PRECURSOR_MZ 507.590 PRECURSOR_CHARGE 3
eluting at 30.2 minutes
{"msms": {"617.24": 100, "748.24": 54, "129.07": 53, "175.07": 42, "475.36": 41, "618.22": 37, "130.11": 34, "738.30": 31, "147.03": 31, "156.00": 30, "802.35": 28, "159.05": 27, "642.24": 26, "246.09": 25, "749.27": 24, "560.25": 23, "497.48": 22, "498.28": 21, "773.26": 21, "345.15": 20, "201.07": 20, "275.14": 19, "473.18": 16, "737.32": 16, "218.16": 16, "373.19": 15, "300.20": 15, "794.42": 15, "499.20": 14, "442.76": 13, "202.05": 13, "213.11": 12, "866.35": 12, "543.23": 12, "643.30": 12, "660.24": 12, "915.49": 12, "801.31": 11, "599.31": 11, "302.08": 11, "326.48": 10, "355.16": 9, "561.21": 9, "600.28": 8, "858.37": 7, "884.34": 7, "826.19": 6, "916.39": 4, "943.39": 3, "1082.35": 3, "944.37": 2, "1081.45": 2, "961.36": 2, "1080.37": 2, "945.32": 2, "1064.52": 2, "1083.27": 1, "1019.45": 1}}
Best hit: LKEGDVMMGSQVAR
Match probability: 0.98
Molecular formula: C62H109N19O21S2
Theoretical neutral mass: 1519.7487 Da
Explained intensity: 42%
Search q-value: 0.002
Neutral mass: 1519.748 Da
Fragment assignments: 175.07 [y(1)], 246.09 [y(2)], 345.15 [y(3)], 473.18 [y(4)], 560.25 [y(5)], 617.24 [y(6)], 748.24 [y(7)], 543.23 [b(5)], 642.24 [b(6)], 773.26 [b(7)], 961.36 [b(9)], 599.31 [y(6)-18], 943.39 [b(9)-18], 561.21 [y(5) 13C], 618.22 [y(6) 13C], 643.30 [b(6) 13C], 749.27 [y(7) 13C]

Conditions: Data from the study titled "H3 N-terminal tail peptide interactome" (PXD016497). The biological material was derived from Xenopus laevis. Experimental condition: material: egg extract; extract: biotinylated H3.3 N-terminal tail peptide pull-down, streptavidin beads. Protease for the digest: trypsin. The peptide ions were fragmented by HCD; the mass spectrometer was Orbitrap Fusion. Expect fragment mass errors of up to 0.5 m/z.